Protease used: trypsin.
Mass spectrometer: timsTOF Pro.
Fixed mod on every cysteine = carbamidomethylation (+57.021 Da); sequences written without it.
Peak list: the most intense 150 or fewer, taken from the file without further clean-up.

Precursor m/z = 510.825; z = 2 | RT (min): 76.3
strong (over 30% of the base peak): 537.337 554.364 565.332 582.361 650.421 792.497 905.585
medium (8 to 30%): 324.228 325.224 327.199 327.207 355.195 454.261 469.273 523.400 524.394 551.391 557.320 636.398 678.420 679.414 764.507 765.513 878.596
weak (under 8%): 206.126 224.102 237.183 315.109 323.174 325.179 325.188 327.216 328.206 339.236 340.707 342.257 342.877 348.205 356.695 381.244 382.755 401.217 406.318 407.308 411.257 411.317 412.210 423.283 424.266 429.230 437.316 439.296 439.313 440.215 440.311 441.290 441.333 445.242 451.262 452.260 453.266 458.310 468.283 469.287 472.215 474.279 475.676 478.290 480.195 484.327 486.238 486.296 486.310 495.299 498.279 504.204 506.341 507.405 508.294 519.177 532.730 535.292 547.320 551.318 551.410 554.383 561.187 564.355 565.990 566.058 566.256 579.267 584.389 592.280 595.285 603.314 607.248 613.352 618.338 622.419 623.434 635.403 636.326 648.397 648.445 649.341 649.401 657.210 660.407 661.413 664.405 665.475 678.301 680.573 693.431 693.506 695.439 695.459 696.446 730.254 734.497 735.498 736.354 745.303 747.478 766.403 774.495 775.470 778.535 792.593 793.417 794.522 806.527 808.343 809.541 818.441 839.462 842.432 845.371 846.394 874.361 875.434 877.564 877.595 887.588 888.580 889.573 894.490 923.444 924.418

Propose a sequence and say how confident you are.
KVPSGIPLIP
Confidence in the match: 0.99

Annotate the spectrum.
324.228 is y_3-H2O+; 325.224 is b_3+; 355.195 is internal-PSGI; 439.296 is y_4+; 451.262 is b_5-H2O+; 469.273 is b_5+; 554.364 is a_6+; 564.355 is b_6-H2O+; 565.332 is b_6-NH3+; 582.361 is b_6+; 678.420 is y_7-H2O+; 679.414 is b_7+; 764.507 is a_8+; 774.495 is b_8-H2O+; 775.470 is b_8-NH3+; 792.497 is b_8+; 905.585 is b_9+

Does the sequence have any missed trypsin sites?
It contains 1, located after K1.

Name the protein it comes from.
Protein-S-isoprenylcysteine O-methyltransferase (mam4, P87014), residues 227 to 236.

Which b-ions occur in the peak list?
b3, b5, b6, b7, b8 and b9.